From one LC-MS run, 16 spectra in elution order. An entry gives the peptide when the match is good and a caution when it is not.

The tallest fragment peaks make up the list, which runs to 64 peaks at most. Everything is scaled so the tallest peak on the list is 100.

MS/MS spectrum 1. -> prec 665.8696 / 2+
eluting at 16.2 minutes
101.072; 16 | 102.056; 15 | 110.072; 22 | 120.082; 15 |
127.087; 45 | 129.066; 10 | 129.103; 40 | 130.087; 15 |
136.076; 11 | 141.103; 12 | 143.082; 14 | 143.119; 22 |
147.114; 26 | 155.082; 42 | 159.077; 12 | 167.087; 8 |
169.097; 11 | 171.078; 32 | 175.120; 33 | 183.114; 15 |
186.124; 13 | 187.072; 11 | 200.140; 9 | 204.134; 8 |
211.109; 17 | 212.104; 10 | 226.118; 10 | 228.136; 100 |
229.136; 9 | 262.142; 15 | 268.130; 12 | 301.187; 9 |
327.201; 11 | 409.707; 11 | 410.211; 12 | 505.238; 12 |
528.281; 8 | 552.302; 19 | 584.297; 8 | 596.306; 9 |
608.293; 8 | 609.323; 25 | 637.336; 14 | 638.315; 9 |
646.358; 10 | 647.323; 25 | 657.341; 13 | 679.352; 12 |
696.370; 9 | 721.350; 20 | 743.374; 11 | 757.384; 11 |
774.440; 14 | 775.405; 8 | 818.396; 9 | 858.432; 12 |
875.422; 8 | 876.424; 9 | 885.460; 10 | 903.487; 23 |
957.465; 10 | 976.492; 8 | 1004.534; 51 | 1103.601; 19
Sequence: LNVTEQEK(me)IDK
Match probability: 60%
Next best: LNVTEQE(me)KIDK, probability 25%; anything else, probability 15%
Protein match: Alpha-enolase (ENO1, P06733)
Marked peaks, assuming the first: 101.072: immonium Q, 102.056: immonium E, 129.103: y1-H2O, 130.087: y1-NH3, 147.114: y1, 200.140: a2, 211.109: b2-NH3, 228.136: b2, 262.142: y2, 327.201: b3, 552.302: y9++, 584.297: b10-NH3++, 609.323: y10++, 774.440: y6, 903.487: y7, 1004.534: y8, 1103.601: y9

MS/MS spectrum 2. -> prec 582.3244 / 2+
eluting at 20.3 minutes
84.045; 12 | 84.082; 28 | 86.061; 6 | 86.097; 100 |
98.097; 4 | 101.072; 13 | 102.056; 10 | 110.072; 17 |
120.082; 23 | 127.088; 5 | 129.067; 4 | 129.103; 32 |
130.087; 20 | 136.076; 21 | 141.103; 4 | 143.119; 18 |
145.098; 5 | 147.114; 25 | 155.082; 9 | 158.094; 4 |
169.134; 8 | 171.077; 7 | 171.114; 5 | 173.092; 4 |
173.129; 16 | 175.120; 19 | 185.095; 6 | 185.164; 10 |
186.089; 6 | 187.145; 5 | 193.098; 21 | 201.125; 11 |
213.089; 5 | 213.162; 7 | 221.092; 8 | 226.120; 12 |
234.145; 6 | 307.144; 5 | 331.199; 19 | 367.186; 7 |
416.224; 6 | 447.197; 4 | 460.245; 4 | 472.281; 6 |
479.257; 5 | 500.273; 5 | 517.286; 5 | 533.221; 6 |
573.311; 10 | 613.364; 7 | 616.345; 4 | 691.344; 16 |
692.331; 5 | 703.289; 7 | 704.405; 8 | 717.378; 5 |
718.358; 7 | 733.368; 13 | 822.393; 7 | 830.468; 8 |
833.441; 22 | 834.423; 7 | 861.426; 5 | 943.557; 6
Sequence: GYLDK(me)LEPSK
Match probability: 70%
Next best: GYLD(me)KLEPSK, probability 20%
Protein match: ATP synthase F(1) complex subunit alpha, mitochondrial (ATP5F1A, P25705)
Marked peaks, assuming the first: 84.045: immonium E-H2O, 84.082: immonium K-NH3, 86.097: immonium L/I, 102.056: immonium E, 129.103: y1-H2O, 130.087: y1-NH3, 136.076: immonium Y, 147.114: y1, 193.098: a2, 221.092: b2, 234.145: y2, 331.199: y3, 460.245: y4, 472.281: y8++, 500.273: b9-H2O++, 573.311: prec-H2O++, 704.405: b6, 830.468: y7, 833.441: b7, 943.557: y8

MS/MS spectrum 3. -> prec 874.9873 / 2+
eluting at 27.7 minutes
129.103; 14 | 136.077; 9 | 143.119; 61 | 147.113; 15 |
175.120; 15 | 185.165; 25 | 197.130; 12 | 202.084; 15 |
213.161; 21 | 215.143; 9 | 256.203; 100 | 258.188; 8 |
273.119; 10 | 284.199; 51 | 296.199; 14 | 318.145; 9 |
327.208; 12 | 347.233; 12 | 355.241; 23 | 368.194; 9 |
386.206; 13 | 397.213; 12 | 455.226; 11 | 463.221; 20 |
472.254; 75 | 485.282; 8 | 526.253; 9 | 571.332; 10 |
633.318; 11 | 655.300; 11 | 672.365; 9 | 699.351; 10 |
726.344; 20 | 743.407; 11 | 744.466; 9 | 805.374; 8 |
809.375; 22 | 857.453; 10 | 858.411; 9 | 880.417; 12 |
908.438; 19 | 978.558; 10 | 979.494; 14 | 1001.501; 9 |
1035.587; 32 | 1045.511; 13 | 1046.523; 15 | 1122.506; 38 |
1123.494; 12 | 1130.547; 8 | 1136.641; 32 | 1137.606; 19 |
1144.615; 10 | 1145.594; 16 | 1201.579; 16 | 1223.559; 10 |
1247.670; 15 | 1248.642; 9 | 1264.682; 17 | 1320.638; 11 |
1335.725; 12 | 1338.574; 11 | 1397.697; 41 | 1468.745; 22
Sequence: IVNSAQTGSFK(fo)QLTVK
Match probability: 90%
Share of listed intensity explained: 22%
Cleavages seen: 10 of 15
Protein match: ATP synthase F(0) complex subunit g, mitochondrial (ATP5MG, O75964)
Marked peaks: 129.103: y1-H2O, 147.113: y1, 185.165: a2, 213.161: b2, 327.208: b3, 347.233: y3, 397.213: b4-NH3, 485.282: b5, 743.407: b14-H2O++, 744.466: y6, 978.558: y8, 1035.587: y9, 1136.641: y10, 1247.670: y11-NH3, 1264.682: y11, 1335.725: y12

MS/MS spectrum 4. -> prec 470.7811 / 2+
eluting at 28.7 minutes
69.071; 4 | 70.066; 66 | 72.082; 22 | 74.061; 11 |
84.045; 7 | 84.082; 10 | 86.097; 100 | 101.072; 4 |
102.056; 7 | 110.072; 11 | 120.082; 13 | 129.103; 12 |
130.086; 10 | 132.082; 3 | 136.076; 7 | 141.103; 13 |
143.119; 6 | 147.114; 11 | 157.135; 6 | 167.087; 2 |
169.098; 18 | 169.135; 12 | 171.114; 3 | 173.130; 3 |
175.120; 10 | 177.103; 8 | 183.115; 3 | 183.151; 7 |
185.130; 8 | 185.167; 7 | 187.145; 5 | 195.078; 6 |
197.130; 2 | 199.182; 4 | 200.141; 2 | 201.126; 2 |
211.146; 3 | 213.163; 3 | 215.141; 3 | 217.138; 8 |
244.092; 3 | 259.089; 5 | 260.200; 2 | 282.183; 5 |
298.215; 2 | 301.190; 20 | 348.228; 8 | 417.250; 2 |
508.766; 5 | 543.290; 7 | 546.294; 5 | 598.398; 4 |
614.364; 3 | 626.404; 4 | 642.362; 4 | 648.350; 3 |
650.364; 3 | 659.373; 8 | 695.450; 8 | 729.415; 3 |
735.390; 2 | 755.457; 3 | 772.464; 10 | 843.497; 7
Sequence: PALLELER
Match probability: 85%
Next best: anything else, probability 15%
Share of listed intensity explained: 49%
Cleavages seen: 6 of 7
Protein match: Protein phosphatase 1 regulatory subunit 12C (PPP1R12C, Q9BZL4)
Marked peaks: 70.066: immonium P, 84.045: immonium E-H2O, 86.097: immonium L/I, 102.056: immonium E, 141.103: a2, 157.135: internal AL-CO, 169.098: b2, 175.120: y1, 185.130: internal AL, 282.183: b3, 298.215: internal ALL, 417.250: y3, 546.294: y4, 642.362: y5-NH3, 659.373: y5, 772.464: y6, 843.497: y7

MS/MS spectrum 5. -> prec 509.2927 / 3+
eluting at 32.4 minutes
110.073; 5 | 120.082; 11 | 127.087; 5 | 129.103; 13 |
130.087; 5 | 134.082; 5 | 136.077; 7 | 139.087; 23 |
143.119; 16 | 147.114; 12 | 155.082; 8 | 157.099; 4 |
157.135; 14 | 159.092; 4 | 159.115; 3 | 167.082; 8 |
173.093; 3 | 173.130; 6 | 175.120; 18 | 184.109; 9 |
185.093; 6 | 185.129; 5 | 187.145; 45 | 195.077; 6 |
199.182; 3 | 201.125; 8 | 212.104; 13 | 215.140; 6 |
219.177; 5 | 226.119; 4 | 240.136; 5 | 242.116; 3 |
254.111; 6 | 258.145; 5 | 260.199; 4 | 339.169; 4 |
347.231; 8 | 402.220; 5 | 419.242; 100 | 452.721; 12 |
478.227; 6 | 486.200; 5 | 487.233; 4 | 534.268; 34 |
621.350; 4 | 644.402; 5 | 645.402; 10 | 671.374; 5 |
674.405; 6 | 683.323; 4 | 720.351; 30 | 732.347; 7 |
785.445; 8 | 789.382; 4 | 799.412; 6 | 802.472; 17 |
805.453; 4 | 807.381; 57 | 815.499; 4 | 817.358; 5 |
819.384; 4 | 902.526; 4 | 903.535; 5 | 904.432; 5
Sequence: none found

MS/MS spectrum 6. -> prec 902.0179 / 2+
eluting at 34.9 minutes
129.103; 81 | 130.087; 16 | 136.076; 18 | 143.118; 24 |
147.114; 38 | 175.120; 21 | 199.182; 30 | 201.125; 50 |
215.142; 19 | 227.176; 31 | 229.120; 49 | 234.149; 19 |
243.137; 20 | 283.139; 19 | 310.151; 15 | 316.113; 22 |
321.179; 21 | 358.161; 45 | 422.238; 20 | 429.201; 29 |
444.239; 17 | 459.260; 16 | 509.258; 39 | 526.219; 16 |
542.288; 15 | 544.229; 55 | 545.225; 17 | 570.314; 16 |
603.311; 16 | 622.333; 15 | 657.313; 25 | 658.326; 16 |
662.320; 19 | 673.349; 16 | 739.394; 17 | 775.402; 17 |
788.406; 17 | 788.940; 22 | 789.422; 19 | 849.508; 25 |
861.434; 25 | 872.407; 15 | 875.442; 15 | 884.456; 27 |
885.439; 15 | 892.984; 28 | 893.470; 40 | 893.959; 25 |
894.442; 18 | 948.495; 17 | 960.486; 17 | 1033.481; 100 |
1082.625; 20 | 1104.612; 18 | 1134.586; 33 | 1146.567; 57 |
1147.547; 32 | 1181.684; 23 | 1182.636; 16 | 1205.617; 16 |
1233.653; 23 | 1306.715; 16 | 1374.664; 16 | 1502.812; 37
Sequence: IIVDELK(me)QEVISTSSK
Match probability: 60%
Next best: IIVDELKQE(me)VISTSSK, probability 25%; anything else, probability 15%
Protein match: Small ribosomal subunit protein RACK1 (RACK1, P63244)
Marked peaks, assuming the first: 129.103: y1-H2O, 130.087: y1-NH3, 147.114: y1, 199.182: a2, 227.176: b2, 234.149: y2, 321.179: y3, 509.258: y5, 570.314: b5, 622.333: y6, 739.394: y13++, 788.940: y14++, 960.486: y9-H2O, 1082.625: b9, 1181.684: b10

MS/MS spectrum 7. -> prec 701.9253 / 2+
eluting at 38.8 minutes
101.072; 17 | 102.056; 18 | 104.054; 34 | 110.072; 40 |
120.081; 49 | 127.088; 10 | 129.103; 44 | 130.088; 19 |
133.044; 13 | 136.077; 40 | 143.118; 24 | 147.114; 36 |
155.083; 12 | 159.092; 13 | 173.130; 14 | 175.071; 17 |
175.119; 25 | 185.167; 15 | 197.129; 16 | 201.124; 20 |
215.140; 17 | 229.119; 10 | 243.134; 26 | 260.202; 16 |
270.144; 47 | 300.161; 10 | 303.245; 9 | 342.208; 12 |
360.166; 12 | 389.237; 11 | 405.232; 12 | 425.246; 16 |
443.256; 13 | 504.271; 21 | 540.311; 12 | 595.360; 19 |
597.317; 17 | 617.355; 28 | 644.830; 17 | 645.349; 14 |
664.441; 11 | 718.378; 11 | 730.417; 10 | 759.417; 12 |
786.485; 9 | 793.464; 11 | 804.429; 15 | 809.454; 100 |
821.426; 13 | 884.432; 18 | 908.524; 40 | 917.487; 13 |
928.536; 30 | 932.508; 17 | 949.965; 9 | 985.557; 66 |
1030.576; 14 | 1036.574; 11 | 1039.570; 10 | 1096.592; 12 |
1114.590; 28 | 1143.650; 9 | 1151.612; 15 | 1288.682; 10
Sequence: unknown

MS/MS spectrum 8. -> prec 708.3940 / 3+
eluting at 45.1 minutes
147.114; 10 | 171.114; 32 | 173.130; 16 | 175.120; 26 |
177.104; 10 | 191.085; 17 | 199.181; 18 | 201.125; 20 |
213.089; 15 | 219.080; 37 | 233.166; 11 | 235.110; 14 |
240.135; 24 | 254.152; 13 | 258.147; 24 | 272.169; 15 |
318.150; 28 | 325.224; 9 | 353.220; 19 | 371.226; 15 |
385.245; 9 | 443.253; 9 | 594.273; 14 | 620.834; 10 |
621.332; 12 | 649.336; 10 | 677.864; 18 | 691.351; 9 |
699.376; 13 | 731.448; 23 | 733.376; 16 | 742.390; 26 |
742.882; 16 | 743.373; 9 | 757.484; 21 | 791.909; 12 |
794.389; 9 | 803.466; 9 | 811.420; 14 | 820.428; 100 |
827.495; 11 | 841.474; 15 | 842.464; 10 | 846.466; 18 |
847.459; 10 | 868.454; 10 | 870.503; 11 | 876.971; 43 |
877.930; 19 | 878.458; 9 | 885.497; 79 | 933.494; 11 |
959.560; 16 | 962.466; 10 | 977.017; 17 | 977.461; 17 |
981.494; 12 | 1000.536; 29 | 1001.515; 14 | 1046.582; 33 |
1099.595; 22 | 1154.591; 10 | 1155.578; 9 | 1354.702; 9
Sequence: VASLIGVEGGH(cam)SIDSSLGVLR
Match probability: 90%
Share of listed intensity explained: 49%
Cleavages seen: 14 of 20
Protein match: Dipeptidase 1 (DPEP1, P16444)
Marked peaks: 171.114: b2, 173.130: internal SL-CO, 175.120: y1, 201.125: internal SL, 240.135: b3-H2O, 258.147: b3, 353.220: b4-H2O, 371.226: b4, 385.245: internal ASLI, 620.834: y11++, 621.332: y11++ isotope, 649.336: y12++, 677.864: y13++, 731.448: y7, 733.376: y14-H2O++, 742.390: y14++, 791.909: y15++, 811.420: y16-H2O++, 820.428: y16++, 846.466: y8, 868.454: y17-NH3++, 876.971: y17++, 933.494: y18++, 959.560: y9, 977.017: y19++, 1046.582: y10, 1354.702: y13

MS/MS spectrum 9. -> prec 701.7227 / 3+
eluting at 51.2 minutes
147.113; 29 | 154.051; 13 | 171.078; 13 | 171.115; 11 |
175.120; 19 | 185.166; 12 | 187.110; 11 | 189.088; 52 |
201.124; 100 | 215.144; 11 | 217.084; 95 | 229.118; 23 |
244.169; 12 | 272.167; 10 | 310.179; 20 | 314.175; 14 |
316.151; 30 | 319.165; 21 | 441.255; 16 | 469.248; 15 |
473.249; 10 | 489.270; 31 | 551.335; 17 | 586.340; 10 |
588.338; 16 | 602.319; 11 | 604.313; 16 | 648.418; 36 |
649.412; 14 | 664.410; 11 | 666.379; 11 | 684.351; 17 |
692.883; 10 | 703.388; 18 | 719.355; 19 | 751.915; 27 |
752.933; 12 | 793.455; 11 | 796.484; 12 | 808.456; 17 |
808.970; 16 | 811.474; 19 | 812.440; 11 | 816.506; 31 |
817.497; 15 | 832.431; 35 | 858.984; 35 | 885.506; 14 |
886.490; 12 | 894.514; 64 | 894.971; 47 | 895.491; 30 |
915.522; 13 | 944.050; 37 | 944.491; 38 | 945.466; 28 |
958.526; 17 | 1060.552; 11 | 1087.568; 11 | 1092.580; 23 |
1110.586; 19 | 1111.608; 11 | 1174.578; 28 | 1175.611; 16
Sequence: SEVATLTAAGK(me)EVMLVGIGDK
Match probability: 50%
Next best: SEVATLTAAGKE(me)VMLVGIGDK, probability 25%; anything else, probability 25%
Marked peaks, assuming the first: 147.113: y1, 189.088: a2, 217.084: b2, 316.151: b3, 319.165: y3, 473.249: internal EVML, 489.270: y5, 588.338: y6, 684.351: b7-H2O, 692.883: y14-NH3++, 751.915: y15++, 808.456: y16++, 858.984: y17++, 885.506: y18-H2O++, 894.514: y18++, 944.050: y19++, 1060.552: y10

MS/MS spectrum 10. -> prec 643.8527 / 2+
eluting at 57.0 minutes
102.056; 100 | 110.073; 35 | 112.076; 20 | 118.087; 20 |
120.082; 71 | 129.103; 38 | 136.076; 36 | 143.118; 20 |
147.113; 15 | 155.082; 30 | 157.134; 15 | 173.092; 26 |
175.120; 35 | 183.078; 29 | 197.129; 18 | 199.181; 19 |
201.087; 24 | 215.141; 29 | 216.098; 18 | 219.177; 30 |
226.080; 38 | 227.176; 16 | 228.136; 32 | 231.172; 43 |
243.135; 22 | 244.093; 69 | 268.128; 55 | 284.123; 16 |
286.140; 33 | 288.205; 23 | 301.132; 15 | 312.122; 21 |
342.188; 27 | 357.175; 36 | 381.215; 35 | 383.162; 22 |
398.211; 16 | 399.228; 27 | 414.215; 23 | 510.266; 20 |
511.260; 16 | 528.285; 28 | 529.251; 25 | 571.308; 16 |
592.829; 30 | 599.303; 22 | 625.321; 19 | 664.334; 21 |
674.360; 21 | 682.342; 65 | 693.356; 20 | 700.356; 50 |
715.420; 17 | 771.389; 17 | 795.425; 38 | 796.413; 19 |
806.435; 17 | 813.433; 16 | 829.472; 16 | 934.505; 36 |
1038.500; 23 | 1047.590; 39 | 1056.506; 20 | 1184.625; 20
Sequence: (fo)-EKLEATINELV
Match probability: 60%
Next best: EK(fo)LEATINELV, probability 30%
Protein match: Thioredoxin (TXN, P10599)
Marked peaks, assuming the first: 102.056: immonium E, 118.087: y1, 231.172: y2, 268.128: b2-H2O, 286.140: b2, 381.215: b3-H2O, 398.211: b7-H2O++, 399.228: b3, 510.266: b4-H2O, 571.308: a5, 599.303: b5, 682.342: b6-H2O, 700.356: b6, 795.425: b7-H2O, 796.413: b7-NH3, 813.433: b7, 1038.500: b9-H2O, 1056.506: b9

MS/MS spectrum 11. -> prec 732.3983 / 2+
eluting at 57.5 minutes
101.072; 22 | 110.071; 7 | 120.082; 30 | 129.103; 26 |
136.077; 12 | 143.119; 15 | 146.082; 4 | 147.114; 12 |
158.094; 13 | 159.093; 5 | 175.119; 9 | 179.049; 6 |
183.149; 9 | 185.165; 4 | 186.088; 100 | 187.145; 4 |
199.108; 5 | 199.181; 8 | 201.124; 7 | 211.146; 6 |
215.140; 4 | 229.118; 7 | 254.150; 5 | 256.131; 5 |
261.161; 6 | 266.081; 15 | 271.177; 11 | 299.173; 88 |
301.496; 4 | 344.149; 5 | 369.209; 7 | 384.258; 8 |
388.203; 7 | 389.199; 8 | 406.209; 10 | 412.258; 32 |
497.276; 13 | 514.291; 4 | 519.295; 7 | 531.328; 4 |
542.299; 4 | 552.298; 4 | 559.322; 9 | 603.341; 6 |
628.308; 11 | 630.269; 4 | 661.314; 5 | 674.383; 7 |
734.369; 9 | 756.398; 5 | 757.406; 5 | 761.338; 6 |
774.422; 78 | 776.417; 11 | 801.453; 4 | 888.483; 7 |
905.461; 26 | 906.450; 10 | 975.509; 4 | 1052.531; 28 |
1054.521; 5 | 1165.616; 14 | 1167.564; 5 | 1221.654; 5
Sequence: (cam)-AGLIFMPGTIQMK
Match probability: 70%
Next best: anything else, probability 30%
Marked peaks: 101.072: a1, 120.082: immonium F, 129.103: y1-H2O, 147.114: y1, 158.094: a2, 186.088: b2, 187.145: internal TI-CO, 215.140: internal TI, 256.131: internal PGT, 261.161: internal IF, 271.177: a3, 299.173: b3, 388.203: y3-H2O, 406.209: y3, 412.258: b4, 497.276: internal PGTIQ, 519.295: y4, 531.328: a5, 559.322: b5, 774.422: y7, 905.461: y8, 1052.531: y9, 1165.616: y10

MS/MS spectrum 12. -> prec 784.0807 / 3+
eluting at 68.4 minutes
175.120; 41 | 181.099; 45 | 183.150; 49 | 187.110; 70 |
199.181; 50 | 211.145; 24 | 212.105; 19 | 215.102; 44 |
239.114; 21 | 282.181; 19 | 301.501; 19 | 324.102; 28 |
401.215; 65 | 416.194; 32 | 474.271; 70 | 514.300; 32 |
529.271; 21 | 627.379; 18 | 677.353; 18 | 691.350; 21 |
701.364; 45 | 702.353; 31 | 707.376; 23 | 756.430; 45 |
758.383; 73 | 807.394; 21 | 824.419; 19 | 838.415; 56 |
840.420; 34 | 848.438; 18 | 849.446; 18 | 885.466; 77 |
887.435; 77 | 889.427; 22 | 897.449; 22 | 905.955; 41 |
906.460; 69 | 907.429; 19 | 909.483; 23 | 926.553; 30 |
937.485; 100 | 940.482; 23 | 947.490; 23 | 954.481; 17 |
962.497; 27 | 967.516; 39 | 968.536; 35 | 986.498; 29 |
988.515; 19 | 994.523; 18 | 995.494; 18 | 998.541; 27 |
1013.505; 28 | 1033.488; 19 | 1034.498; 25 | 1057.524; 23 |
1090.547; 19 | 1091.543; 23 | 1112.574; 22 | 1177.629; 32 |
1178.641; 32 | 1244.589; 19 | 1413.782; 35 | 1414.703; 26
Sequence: YK(me)GQEAFVPGFNIEELLPER
Match probability: 65%
Next best: YKGQE(me)AFVPGFNIEELLPER, probability 20%
Protein match: Carbonic anhydrase 12 (CA12, O43570)
Marked peaks, assuming the first: 175.120: y1, 401.215: y3, 416.194: internal PGFN, 514.300: y4, 627.379: y5, 691.350: b6, 707.376: y12++, 756.430: y6, 838.415: b7, 885.466: y7, 909.483: a8, 937.485: b8, 994.523: y17++, 998.541: y8, 1091.543: b10, 1112.574: y9

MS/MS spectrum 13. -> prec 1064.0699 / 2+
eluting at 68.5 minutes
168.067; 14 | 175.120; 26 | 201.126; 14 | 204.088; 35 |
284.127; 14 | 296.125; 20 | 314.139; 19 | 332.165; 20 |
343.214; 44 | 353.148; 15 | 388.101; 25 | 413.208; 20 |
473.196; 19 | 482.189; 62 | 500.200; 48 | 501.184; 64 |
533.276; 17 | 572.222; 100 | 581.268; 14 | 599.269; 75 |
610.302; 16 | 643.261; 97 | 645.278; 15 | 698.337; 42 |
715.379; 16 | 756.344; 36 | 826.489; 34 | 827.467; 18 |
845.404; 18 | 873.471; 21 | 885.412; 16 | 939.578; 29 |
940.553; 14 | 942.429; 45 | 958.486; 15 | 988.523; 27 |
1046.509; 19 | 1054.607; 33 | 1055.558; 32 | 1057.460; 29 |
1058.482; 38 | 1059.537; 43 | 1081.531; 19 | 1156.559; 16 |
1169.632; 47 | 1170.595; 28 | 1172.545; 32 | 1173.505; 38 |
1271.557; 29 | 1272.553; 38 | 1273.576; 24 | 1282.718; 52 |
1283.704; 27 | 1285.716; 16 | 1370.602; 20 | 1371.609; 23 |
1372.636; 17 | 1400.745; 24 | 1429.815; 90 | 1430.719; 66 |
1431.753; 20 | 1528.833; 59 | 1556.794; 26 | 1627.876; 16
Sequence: (fo)-ASPSEVVFLDDIGANLKPAR
Match probability: 85%
Next best: anything else, probability 15%
Share of listed intensity explained: 33%
Cleavages seen: 11 of 19
Protein match: Bifunctional epoxide hydrolase 2 (EPHX2, P34913)
Marked peaks: 175.120: y1, 284.127: b3, 343.214: y3, 353.148: b4-H2O, 413.208: internal PSEV, 482.189: b5-H2O, 500.200: b5, 599.269: b6, 698.337: b7, 826.489: y8, 845.404: b8, 939.578: y9, 958.486: b9, 1054.607: y10, 1055.558: prec-NH3++, 1169.632: y11, 1282.718: y12, 1528.833: y14

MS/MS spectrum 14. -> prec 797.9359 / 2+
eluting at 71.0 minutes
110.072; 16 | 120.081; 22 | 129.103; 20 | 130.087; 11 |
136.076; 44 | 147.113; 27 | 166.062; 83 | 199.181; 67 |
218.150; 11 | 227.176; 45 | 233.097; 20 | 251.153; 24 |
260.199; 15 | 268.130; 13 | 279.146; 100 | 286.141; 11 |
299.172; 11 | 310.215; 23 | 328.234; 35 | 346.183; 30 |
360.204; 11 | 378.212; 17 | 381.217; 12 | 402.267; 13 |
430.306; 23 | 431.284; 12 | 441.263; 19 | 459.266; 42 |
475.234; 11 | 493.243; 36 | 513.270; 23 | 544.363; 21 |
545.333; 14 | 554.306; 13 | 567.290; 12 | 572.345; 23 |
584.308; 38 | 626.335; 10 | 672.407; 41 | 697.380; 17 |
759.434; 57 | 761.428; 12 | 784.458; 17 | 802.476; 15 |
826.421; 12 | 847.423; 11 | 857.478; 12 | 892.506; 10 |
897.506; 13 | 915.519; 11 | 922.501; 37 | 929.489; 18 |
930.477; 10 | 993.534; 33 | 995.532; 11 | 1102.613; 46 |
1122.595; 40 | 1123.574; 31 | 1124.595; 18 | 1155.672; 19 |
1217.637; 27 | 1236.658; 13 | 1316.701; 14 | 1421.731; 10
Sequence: (fo)-HLVDPIDDLFLAAK
Match probability: 85%
Next best: anything else, probability 15%
Share of listed intensity explained: 36%
Cleavages seen: 7 of 13
Protein match: D-glutamate cyclase, mitochondrial (DGLUCY, Q7Z3D6)
Marked peaks: 110.072: immonium H, 120.081: immonium F, 129.103: y1-H2O, 130.087: y1-NH3, 147.113: y1, 166.062: b1, 218.150: y2, 251.153: a2, 279.146: b2, 360.204: b3-H2O, 378.212: b3, 402.267: y4, 475.234: b4-H2O, 493.243: b4, 759.434: y7-H2O, 1102.613: y10, 1217.637: y11, 1316.701: y12

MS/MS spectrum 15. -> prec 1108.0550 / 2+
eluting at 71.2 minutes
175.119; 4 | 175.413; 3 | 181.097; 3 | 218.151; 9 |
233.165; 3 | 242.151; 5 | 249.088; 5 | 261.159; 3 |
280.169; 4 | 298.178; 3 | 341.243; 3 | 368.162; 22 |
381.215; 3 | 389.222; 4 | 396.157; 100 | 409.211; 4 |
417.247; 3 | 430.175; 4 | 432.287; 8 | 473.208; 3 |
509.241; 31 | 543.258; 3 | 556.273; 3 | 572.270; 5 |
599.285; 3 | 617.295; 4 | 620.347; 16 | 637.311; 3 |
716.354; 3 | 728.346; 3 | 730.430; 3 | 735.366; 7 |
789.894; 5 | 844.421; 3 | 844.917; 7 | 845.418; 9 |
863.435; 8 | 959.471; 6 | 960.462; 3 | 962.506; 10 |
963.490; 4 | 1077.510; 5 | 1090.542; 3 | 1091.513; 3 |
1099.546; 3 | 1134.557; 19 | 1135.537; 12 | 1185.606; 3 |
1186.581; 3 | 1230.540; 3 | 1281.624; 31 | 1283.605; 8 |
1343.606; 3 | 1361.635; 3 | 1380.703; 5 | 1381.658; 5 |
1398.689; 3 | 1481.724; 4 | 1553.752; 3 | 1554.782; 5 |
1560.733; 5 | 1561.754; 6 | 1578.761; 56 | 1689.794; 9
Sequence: (fo)-GYFIQPTVFGDVQDGMTIAK
Match probability: 90%
Share of listed intensity explained: 76%
Cleavages seen: 15 of 19
Protein match: Aldehyde dehydrogenase, mitochondrial (ALDH2, P05091)
Marked peaks: 218.151: y2, 233.165: internal FI-CO, 242.151: internal IQ, 249.088: b2, 261.159: internal FI, 280.169: internal PTV-H2O, 298.178: internal PTV, 368.162: a3, 389.222: internal FIQ, 396.157: b3, 432.287: y4, 509.241: b4, 617.295: internal PTVFGD, 620.347: y6, 716.354: b6-H2O, 735.366: y7, 789.894: y15++, 844.917: y16-H2O++, 845.418: y8-H2O, 863.435: y8, 962.506: y9, 1077.510: y10, 1099.546: prec-NH3++, 1134.557: y11, 1281.624: y12, 1380.703: y13, 1481.724: y14, 1561.754: y15-NH3, 1578.761: y15, 1689.794: y16-NH3

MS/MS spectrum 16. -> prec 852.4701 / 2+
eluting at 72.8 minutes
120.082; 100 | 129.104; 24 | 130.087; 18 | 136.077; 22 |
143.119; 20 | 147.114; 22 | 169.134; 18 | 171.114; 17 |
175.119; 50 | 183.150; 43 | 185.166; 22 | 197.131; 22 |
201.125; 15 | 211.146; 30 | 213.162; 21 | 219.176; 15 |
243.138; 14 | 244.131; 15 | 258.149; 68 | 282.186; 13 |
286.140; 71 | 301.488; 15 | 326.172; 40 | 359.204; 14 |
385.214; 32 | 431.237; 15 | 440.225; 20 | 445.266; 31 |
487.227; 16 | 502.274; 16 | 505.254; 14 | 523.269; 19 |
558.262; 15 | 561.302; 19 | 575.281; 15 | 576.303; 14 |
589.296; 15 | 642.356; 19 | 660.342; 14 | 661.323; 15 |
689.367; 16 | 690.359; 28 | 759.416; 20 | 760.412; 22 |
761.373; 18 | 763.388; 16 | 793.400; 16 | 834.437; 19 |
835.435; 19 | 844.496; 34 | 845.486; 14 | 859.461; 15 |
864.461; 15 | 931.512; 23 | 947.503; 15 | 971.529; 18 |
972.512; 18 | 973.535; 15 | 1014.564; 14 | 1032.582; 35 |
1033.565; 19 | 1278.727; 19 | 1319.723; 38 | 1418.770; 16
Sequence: (cam)-DLVSSLTSGLLTIGDR
Match probability: 35%
Next best: anything else, probability 65%
Marked peaks: 175.119: y1, 258.149: a2, 286.140: b2, 385.214: b3, 561.302: y5, 844.496: y8, 931.512: y9, 1014.564: y10-H2O, 1032.582: y10, 1319.723: y13, 1418.770: y14

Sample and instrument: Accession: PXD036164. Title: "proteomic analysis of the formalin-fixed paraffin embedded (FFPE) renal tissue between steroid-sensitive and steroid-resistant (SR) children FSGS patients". Sample source (organism): Homo sapiens. The sample: material: kidney biopsy, formalin-fixed paraffin-embedded; clinical group: focal segmental glomerulosclerosis (children). enzyme=trypsin. Instrument: Q Exactive HF; fragmentation: HCD.